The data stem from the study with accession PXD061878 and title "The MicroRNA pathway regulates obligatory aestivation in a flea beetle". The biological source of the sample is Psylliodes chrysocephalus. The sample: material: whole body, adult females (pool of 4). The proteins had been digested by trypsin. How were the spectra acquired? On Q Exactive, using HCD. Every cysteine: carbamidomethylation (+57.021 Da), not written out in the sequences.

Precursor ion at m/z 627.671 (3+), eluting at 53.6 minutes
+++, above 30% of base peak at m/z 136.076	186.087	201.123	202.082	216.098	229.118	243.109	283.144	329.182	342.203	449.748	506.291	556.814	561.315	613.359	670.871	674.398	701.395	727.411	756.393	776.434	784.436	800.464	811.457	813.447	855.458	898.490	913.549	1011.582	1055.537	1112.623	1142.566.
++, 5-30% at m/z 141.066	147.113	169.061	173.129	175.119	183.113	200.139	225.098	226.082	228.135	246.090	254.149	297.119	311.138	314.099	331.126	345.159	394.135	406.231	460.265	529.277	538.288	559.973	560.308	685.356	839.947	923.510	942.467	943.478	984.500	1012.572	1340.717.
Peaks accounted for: 175.119: y1, 460.265: y3, 561.315: y4, 674.398: y5, 811.457: y6, 406.231: y6^2+, 898.490: y7, 449.748: y7^2+, 1011.582: y8, 506.291: y8^2+, 1112.623: y9, 556.814: y9^2+, 613.359: y10^2+, 1340.717: y11, 670.871: y11^2+, 727.411: y12^2+, 784.436: y13^2+, 186.087: b2, 839.947: y14-NH3^2+, 169.061: b2-NH3, 297.119: b3-NH3, 342.203: int LDL
ID: ANQNLDLTISHITWVR
Reliability: 99%
Molecular formula: C83H133N25O25; Explained intensity: 40%; Protein's organism: Psylliodes chrysocephalus; Measured neutral mass: 1879.991 Da
Looks chimeric with: LSAEVAFYLDK, charge 2, m/z 628.33; its peaks: 147.113: y1, 201.123: b2, 538.288: y4, 685.356: y5, 756.393: y6, 855.458: y7, 984.500: y8, 1055.537: y9, 1142.566: y10